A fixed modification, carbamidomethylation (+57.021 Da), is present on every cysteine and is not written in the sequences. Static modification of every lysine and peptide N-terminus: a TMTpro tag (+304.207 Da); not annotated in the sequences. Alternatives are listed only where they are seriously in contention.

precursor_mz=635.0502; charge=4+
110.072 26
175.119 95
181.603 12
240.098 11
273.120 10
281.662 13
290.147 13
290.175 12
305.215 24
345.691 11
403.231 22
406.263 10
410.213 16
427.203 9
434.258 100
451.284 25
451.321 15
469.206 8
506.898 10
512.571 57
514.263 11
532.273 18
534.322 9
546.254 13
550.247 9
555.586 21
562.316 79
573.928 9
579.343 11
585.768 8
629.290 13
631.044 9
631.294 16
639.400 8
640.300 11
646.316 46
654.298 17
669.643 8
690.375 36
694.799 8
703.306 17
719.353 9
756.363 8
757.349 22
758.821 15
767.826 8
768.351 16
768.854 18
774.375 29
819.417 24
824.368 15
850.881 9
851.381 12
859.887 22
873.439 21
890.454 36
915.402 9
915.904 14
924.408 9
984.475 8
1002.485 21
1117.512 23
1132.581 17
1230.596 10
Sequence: unassigned

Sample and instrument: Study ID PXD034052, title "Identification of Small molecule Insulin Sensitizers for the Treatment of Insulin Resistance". The analysed material came from Mus musculus. Sample details: multiplex: pooled TMTpro-16plex channels of mixed experimental conditions. Proteins were digested with trypsin. Instrument: Orbitrap Eclipse; fragmentation: HCD.